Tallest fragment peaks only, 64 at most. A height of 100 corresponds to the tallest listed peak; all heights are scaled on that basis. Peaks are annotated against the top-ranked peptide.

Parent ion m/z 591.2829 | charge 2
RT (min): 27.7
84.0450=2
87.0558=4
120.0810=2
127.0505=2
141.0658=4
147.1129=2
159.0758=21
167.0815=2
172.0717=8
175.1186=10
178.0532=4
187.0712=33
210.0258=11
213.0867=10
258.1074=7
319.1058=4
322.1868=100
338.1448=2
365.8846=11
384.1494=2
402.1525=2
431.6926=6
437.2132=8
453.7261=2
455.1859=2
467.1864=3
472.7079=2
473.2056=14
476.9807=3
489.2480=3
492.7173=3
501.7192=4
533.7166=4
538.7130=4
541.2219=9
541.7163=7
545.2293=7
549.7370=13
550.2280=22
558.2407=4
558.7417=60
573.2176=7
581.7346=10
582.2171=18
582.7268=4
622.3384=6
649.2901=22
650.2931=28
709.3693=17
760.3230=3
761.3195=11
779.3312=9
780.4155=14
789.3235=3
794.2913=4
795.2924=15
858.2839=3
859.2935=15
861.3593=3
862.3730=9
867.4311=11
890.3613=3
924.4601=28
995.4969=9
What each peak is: 147.11 -> y1, 622.34 -> y6, 709.37 -> y7, 780.42 -> y8, 867.43 -> y9, 924.46 -> y10, 995.50 -> y11, 187.07 -> b2, 258.11 -> b3, 453.73 -> y10-H2O 2+, 489.25 -> y11-H2O 2+, 384.15 -> b5-H2O, 455.19 -> b6-H2O, 159.08 -> a2
Top candidate: N(+0.98)AAGSASSSTSLK
Reliability: 98%
Modified residues: deamidation on N1 | Chemical formula: C46H80N14O22 | Theoretical neutral mass: 1180.5572 Da | Mass error: -5.0 ppm | Matched intensity: 23% | Backbone bonds with an ion: 7 of 12 | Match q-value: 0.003 | Observed mass: 1180.551 Da | Residues the ladder does not order: N1-A2, S8-L12

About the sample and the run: Sample from Mus musculus. Sample details: extract: anion exchange (Resource Q) protein complex fraction, SDS-PAGE lane in-gel digest. Peptides were produced with trypsin as the protease. The fragmentation method was HCD, and the measurements were made on Q Exactive.